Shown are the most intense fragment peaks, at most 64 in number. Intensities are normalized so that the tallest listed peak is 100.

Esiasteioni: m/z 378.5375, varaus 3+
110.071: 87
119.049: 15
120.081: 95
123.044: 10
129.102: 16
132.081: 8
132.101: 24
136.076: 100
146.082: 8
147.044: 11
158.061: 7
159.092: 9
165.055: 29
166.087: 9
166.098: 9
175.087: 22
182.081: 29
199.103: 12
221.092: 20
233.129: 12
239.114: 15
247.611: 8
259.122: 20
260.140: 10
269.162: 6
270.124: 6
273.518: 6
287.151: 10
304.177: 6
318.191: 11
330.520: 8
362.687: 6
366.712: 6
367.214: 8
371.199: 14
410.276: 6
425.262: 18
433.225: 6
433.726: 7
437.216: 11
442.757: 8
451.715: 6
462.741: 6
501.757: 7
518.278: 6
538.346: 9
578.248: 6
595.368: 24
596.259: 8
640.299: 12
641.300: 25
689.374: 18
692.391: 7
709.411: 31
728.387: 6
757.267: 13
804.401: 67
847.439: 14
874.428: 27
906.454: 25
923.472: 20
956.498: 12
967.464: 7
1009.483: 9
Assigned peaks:
H immonium 110.071
y1 132.101
W immonium 159.092
b2 239.114
y2 269.162
b4++ 270.124
y3 425.262
b7++ 433.225
b8++ 501.757
y4 538.346
b5-H2O 578.248
y5 595.368
b5 596.259
y6-NH3 692.391
y6 709.411
b7-H2O 847.439
Proposed peptide: HTWNGIRHL, 99%
Mods: none; Protein: Succinate dehydrogenase cytochrome b560 subunit, mitochondrial (SDHC, Q99643); Residues: 127-135; Organism: Homo sapiens; Observed mass: 1132.591 Da; Residues whose order the peaks leave open: H1-T2

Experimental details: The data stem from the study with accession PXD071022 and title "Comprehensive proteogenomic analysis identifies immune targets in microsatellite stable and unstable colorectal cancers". Species: Homo sapiens. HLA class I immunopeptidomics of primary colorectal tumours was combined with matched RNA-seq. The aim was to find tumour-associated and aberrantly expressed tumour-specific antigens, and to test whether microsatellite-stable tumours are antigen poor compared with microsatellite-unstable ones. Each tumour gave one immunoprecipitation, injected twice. No protease step here; the peptides were measured undigested. The instrument was Orbitrap Ascend.